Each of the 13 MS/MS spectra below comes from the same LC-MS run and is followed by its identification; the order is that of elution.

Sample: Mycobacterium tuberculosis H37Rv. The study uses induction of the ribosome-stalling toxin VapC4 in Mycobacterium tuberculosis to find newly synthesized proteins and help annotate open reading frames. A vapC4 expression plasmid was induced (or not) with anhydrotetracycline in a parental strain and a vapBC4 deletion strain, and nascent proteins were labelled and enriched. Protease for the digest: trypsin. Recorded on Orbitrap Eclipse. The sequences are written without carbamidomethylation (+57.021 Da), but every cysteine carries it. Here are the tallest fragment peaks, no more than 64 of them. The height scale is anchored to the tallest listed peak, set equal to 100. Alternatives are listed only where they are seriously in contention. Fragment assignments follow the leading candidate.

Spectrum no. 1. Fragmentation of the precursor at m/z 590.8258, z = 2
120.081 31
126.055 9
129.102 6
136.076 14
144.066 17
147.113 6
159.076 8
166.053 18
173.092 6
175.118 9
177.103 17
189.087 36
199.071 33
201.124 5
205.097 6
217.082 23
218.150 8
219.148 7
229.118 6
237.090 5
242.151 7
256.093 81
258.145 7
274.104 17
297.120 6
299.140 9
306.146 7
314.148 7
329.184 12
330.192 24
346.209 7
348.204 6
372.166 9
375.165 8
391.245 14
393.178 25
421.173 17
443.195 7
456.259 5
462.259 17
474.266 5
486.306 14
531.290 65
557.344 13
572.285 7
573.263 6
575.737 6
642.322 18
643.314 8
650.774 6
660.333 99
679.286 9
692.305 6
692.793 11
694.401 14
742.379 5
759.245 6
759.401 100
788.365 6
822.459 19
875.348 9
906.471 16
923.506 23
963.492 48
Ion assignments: y1 +R (175.118) | y4 +PLT (486.306) | y5 +A (557.344) | y6 +H (694.401) | y8 +GA (822.459) | y9 +T (923.506) | y9++ (462.259) | b2 +SA (159.076) | b3 +V (258.145) | y9-NH3 (906.471)
Suggested sequence: SAVTGAHAPLTR [90%]
PTMs: none
Bonds covered: 7 of 11
Probable co-eluting peptide: DTGFVEGQQAK, charge 2, m/z 590.29; its peaks: y1 (147.113) | b2 (217.082) | y2 (218.150) | b3 (274.104) | y3 (346.209) | b4 (421.173) | y4 (474.266) | y5 (531.290) | y6 (660.333) | y7 (759.401) | y9 (963.492)

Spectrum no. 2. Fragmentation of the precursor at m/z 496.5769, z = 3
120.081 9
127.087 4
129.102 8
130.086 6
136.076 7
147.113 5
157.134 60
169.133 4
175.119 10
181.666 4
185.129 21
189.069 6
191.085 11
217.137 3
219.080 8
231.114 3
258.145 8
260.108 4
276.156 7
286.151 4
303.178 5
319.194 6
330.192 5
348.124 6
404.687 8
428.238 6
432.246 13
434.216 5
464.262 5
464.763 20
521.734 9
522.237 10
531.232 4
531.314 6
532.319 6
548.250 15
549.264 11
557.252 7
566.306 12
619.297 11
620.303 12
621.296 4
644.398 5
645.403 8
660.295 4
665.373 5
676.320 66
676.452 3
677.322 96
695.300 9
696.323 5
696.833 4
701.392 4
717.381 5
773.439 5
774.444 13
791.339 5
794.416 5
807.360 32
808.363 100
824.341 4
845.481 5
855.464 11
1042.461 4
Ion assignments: y1 +K (147.113) | y2 +E (276.156) | b8 (1042.461) | b8++ (521.734) | b9++ +A (557.252) | y1-H2O (129.102) | y1-NH3 (130.086) | y2-H2O (258.145) | b9-H2O++ (548.250) | imm(F) (120.081) | b8++ iso1 (522.237)
Suggested sequence: HERVEFEDAVEK [90%]
PTMs: none
Bonds covered: 4 of 11
Probable co-eluting peptide: M[Oxidation]AELVGVEK, charge 2, m/z 496.26; its peaks: b2 (219.080) | b3 (348.124) | y4 (432.246) | y5 (531.314) | y6 (644.398) | y7 (773.439)

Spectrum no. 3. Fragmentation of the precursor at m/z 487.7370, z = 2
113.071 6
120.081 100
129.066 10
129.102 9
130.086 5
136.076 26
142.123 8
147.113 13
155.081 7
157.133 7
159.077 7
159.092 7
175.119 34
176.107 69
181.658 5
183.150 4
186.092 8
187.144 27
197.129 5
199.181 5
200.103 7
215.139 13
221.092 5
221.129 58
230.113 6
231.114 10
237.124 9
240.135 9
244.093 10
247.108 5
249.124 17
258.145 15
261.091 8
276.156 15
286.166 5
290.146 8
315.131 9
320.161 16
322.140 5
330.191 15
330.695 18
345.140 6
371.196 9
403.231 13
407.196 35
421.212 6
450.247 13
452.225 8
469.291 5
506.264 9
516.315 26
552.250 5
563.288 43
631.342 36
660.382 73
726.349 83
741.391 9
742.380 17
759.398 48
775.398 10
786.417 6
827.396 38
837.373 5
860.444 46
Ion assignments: y1 +K (147.113) | y2 +E (276.156) | y3 +M (407.196) | y4 +V (506.264) | y5 +G (563.288) | y6 +Y (726.349) | y7 +T (827.396) | b2 +FT (249.124) | y1-H2O (129.102) | y1-NH3 (130.086) | y2-H2O (258.145) | b2-H2O (231.114) | a2 (221.129) | internal YGV (320.161) | internal TYG (322.140) | internal TYGV (421.212) | imm(F) (120.081) | imm(Y) (136.076)
Suggested sequence: FTYGVMEK [99%]
PTMs: none
Bonds covered: 7 of 7
Probable co-eluting peptide: ITQDLLDR, charge 2, m/z 487.27; its peaks: y1 (175.119) | b2 (215.139) | y2 (290.146) | y3 (403.231) | y4 (516.315) | y5 (631.342) | y6 (759.398) | y7 (860.444)

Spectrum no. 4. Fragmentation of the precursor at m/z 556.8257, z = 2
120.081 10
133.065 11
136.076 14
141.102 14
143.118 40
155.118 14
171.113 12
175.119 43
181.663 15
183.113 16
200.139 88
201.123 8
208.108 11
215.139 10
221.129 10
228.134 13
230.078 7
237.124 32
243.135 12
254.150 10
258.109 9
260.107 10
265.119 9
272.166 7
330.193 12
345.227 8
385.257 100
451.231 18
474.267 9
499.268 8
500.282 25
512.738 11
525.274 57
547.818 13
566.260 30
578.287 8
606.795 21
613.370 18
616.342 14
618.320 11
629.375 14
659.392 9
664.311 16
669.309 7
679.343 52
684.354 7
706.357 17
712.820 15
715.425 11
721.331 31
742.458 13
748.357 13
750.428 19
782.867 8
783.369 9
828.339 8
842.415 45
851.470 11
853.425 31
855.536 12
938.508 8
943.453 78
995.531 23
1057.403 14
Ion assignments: y1 +R (175.119) | y7 (629.375) | y8 +L (742.458) | y9 +I (855.536) | b2 +QE (258.109) | precursor-H2O++ (547.818)
Suggested sequence: QEILAGIGGVR [90%]
PTMs: none
Bonds covered: 4 of 10
Probable co-eluting peptide: NINDGCGSTHLDPLR, charge 3, m/z 556.93; its peaks: b2 (228.134) | y3 (385.257) | y4 (500.282) | y5 (613.370) | y6 (750.428) | y7 (851.470) | y8 (938.508) | y9 (995.531)

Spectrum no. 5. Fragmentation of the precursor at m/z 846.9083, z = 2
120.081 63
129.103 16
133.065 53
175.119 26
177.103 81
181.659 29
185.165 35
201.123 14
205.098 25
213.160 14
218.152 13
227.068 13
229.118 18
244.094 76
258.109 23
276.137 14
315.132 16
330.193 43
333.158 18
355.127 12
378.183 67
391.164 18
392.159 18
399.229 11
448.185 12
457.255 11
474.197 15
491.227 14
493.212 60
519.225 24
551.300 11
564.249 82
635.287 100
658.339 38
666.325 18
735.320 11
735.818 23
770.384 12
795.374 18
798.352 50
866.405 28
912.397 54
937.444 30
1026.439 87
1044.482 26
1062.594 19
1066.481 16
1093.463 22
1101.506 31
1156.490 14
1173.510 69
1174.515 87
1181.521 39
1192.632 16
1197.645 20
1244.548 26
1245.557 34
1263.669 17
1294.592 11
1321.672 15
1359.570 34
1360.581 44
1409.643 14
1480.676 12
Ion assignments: y1 +R (175.119) | y4 +NYV (551.300) | y5 +D (666.325) | y6 +E (795.374) | y7 +A (866.405) | y8 +A (937.444) | y9 +E (1066.481) | y10 +D (1181.521) | y11 +L (1294.592) | y12 +D (1409.643) | y13 +A (1480.676) | b2 +LV (213.160) | b4 +AD (399.229) | a2 (185.165)
Suggested sequence: LVADLDEAAEDNYVR [90%]
PTMs: none
Bonds covered: 11 of 14
Probable co-eluting peptide: GFQDAFNNYAADCAK, charge 2, m/z 846.36; its peaks: b2 (205.098) | y2 (218.152) | b3 (333.158) | y3 (378.183) | b4 (448.185) | y4 (493.212) | b5 (519.225) | y5 (564.249) | y6 (635.287) | y7 (798.352) | y8 (912.397) | y9 (1026.439) | y10 (1173.510) | y11 (1244.548) | y12 (1359.570)

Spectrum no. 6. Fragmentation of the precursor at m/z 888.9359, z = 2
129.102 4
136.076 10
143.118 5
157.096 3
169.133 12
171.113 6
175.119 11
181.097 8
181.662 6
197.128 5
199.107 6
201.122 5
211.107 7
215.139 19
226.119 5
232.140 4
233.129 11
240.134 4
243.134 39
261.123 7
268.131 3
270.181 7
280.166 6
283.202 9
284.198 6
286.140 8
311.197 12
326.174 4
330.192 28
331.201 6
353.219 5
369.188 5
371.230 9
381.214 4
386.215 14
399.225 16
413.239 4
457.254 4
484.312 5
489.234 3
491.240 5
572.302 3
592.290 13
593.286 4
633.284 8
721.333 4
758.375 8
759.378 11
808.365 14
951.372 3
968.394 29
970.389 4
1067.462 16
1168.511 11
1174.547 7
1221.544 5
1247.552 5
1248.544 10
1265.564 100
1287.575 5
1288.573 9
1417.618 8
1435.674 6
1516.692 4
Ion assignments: y1 +R (175.119) | y2 +G (232.140) | y4 +CV (491.240) | y5 +T (592.290) | y6 +E (721.333) | y7 +S (808.365) | y8 +C (968.394) | y9 +V (1067.462) | y10 +T (1168.511) | y11 +P (1265.564) | y11++ (633.284) | y13 +GL (1435.674) | b2 +IE (243.134) | b4 +VG (399.225) | y8-NH3 (951.372) | y11-H2O (1247.552) | y11-NH3 (1248.544) | b4-H2O (381.214) | a2 (215.139) | a4 (371.230) | internal VG-CO (129.102) | internal GL-CO (143.118) | internal VG (157.096) | internal GL (171.113) | internal PT-H2O (181.097) | internal PT (199.107) | internal TV (201.122) | internal EVG-H2O (268.131) | internal VGL (270.181) | internal EVG (286.140)
Suggested sequence: IEVGLPTVCSETCVGR [99%]
PTMs: only the fixed ones
Bonds covered: 13 of 15

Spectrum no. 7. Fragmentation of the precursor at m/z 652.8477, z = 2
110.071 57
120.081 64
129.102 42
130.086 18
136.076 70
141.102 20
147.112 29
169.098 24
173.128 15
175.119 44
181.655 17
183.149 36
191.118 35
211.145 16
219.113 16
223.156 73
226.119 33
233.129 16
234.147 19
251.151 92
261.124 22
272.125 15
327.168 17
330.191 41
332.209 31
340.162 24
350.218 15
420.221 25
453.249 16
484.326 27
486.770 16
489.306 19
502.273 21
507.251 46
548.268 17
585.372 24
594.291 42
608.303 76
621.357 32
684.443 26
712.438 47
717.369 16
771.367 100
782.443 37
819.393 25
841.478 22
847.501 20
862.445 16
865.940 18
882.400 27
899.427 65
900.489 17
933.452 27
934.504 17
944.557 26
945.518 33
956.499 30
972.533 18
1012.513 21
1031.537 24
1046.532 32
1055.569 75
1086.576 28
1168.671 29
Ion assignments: y1 +K (147.112) | y2 +S (234.147) | y5 +AAL (489.306) | y10 (972.533) | y10++ (486.770) | y12 +GG (1086.576) | b2 +FA (219.113) | y1-H2O (129.102) | y1-NH3 (130.086) | a2 (191.118) | imm(F) (120.081)
Suggested sequence: FAGGPSDALAALSK [90%]
PTMs: none
Bonds covered: 5 of 13
Probable co-eluting peptide: HLVDEPQNLIK, charge 2, m/z 653.36; its peaks: b2 (251.151) | b3 (350.218) | b5 (594.291) | y6 (712.438) | b7 (819.393) | y7 (841.478) | y8 (956.499) | y9 (1055.569)

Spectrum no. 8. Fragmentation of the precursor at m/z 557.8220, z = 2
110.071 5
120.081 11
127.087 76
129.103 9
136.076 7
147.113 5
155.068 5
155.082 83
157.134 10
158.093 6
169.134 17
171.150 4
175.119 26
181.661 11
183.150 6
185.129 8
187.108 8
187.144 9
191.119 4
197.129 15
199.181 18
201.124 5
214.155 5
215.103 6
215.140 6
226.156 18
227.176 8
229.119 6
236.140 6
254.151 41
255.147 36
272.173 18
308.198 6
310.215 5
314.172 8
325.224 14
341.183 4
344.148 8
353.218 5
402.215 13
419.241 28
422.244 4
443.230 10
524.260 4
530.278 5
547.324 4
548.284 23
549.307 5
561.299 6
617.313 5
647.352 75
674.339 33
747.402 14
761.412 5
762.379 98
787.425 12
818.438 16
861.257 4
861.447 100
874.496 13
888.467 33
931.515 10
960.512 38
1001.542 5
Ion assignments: y1 +R (175.119) | y4 +WQQ (617.313) | y5 +G (674.339) | y6 +L (787.425) | y7 +T (888.467) | y8 +L (1001.542) | b2 +LL (227.176) | y1-NH3 (158.093) | b3-H2O (310.215) | a2 (199.181) | precursor-NH3++ (549.307)
Suggested sequence: LLTLGWQQR [90%]
PTMs: none
Bonds covered: 6 of 8

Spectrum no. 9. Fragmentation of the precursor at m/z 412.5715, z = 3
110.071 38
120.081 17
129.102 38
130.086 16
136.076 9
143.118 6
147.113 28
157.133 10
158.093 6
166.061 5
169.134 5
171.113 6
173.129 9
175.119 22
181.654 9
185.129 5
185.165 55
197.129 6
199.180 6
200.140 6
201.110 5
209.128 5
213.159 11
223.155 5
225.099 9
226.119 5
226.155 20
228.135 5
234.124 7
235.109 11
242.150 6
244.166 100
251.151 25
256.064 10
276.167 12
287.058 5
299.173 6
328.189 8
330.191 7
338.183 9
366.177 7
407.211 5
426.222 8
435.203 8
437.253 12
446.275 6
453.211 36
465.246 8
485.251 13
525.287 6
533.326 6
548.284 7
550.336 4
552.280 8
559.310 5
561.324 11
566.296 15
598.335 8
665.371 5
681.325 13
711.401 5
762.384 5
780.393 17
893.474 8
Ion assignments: y1 +R (175.119) | y4 +GHG (426.222) | y5 +V (525.287) | y10++ (561.324) | b4 (485.251) | b5 +L (598.335) | b6 +I (711.401) | y1-NH3 (158.093) | b4-H2O++ (234.124) | imm(H) (110.071)
Suggested sequence: NRVDLIVGHGR [98%]
PTMs: none
Bonds covered: 6 of 10

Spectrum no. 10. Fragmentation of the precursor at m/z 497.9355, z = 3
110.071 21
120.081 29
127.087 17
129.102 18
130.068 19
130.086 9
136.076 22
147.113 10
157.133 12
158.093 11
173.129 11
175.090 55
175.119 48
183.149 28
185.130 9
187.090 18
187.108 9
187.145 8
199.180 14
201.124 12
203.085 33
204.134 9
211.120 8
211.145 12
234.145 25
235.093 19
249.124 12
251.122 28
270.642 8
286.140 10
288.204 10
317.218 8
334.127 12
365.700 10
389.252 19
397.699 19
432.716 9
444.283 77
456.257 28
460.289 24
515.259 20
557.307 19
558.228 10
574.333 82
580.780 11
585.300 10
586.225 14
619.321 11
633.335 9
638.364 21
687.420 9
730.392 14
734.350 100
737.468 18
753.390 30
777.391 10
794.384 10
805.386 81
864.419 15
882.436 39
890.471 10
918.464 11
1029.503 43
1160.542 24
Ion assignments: y1 +R (175.119) | y2 +L (288.204) | y3 +T (389.252) | y4 +A (460.289) | y5 +N (574.333) | y6 +L (687.420) | b4 (456.257) | b5 +Y (619.321) | b6 +D (734.350) | b7 +A (805.386) | b8 +L (918.464) | y1-NH3 (158.093) | y5-NH3 (557.307) | b2-NH3 (211.120) | a7 (777.391) | a8 (890.471) | imm(Y) (136.076)
Suggested sequence: ARLDYDALNATLR [99%]
PTMs: none
Bonds covered: 9 of 12
Probable co-eluting peptide: MAMMFEDGHPLSK, charge 3, m/z 498.56; its peaks: y1 (147.113) | b2 (203.085) | y2 (234.145) | b3 (334.127) | y4 (444.283) | y6 (638.364) | y7 (753.390) | y8 (882.436) | y9 (1029.503) | y10 (1160.542)

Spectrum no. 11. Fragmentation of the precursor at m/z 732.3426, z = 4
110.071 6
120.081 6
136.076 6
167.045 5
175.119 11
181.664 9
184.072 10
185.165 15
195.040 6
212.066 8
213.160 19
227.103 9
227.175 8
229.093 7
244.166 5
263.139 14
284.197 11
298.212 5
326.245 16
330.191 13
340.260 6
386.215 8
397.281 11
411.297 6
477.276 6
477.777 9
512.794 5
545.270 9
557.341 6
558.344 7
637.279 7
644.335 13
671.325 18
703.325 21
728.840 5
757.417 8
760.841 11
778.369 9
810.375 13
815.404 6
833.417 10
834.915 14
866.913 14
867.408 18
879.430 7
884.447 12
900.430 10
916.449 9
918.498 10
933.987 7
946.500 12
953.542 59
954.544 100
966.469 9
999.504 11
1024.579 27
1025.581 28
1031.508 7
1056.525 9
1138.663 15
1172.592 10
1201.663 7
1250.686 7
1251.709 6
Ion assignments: y1 +R (175.119) | y11++ (703.325) | y12++ +D (760.841) | y13++ +V (810.375) | y14++ +L (866.913) | y15++ +V (916.449) | y16+++ +V (644.335) | y17++ +M (1031.508) | b2 +NN (229.093) | y3-CH4SO (386.215) | y11-CH4SO++ (671.325) | y12-CH4SO++ (728.840) | y13-CH4SO++ (778.369) | y14-CH4SO++ (834.915) | y15-CH4SO++ (884.447) | y17-CH4SO++ (999.504) | b2-NH3 (212.066) | imm(H) (110.071) | y14++ iso1 (867.408)
Suggested sequence: NNPECHLMVVLVDERPEEVTDM[Oxidation]QR [90%]
PTMs: oxidation on M22
Bonds covered: 9 of 23
Probable co-eluting peptide: VLLLAPAVEPALTR, charge 2, m/z 731.95; its peaks: b2 (213.160) | b3 (326.245) | y5 (557.341) | y9 (953.542) | y10 (1024.579)

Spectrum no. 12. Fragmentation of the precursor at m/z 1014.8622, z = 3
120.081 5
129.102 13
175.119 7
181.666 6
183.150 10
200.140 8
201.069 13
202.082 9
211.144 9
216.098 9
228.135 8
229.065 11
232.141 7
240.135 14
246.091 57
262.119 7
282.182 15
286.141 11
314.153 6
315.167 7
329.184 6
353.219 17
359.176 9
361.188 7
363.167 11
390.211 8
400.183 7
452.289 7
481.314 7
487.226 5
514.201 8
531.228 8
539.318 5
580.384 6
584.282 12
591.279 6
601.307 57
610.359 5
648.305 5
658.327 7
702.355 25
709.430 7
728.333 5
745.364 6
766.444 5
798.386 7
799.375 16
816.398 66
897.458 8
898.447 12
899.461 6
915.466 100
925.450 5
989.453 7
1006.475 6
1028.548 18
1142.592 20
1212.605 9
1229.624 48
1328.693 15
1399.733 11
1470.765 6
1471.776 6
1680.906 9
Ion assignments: y1 +R (175.119) | y2 +G (232.141) | y4 +SA (390.211) | y6 +PN (601.307) | y7 +T (702.355) | y8 +N (816.398) | y9 +V (915.466) | y10 +I (1028.548) | y11 +N (1142.592) | y12 +S (1229.624) | y13 +V (1328.693) | y14 +A (1399.733) | y15 +A (1470.765) | y17 +PL (1680.906) | b2 +MN (246.091) | b3 +L (359.176) | b5 +GD (531.228) | b9 (1006.475) | y5-NH3 (487.226) | y6-NH3 (584.282) | y8-H2O (798.386) | y8-NH3 (799.375) | y9-H2O (897.458) | y9-NH3 (898.447) | y12-NH3 (1212.605) | b2-NH3 (229.065) | b5-NH3 (514.201) | b7-NH3 (728.333) | internal PL-CO (183.150) | internal NL-CO (200.140) | internal SN (202.082) | internal PL (211.144) | internal TN (216.098) | internal NL (228.135) | internal NF (262.119) | internal PLA (282.182) | internal LGD (286.141) | internal SNI (315.167) | internal LTN (329.184) | internal PLAA (353.219) | internal NFV (361.188) | internal TNF (363.167) | internal NLGD (400.183) | internal PLAAV (452.289) | internal PLAAVS (539.318) | imm(F) (120.081) | y15 iso1 (1471.776)
Suggested sequence: MNLGDLTNFVEKPLAAVSNIVNTPNSAGR [99%]
PTMs: none
Bonds covered: 18 of 28

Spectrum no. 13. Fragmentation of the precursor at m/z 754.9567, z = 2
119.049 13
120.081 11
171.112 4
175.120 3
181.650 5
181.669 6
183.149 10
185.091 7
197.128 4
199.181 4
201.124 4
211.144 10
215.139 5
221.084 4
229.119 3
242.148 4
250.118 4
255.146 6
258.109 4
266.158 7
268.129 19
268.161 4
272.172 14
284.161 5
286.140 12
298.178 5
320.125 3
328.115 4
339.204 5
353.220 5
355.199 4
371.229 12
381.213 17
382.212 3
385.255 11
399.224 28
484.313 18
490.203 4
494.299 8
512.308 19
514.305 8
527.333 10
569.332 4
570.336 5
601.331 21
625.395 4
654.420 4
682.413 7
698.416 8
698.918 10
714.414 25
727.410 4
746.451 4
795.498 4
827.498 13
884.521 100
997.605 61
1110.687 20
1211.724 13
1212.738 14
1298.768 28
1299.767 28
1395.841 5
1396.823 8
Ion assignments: y1 +R (175.120) | y2 +P (272.172) | y3 +I (385.255) | y5 +SE (601.331) | y6 +L (714.414) | y7 +L (827.498) | y8 +G (884.521) | y9 +L (997.605) | y10 +L (1110.687) | y12 +ST (1298.768) | y13++ +P (698.416) | b2 +IP (211.144) | b3 +S (298.178) | b4 +T (399.224) | b5 +L (512.308) | b6 +L (625.395) | b7 +G (682.413) | b8 +L (795.498) | y2-NH3 (255.146) | b4-H2O (381.213) | b5-H2O (494.299) | a2 (183.149) | a4 (371.229) | a5 (484.313) | a7 (654.420) | internal LG (171.112) | internal PS (185.091) | internal TL-H2O (197.128) | internal LS (201.124) | internal TL (215.139) | internal PST-H2O (268.129) | internal PST (286.140) | internal PSTLLG (569.332) | y13++ iso1 (698.918) | y12 iso1 (1299.767)
Suggested sequence: IPSTLLGLLSEIPR [99%]
PTMs: none
Bonds covered: 12 of 13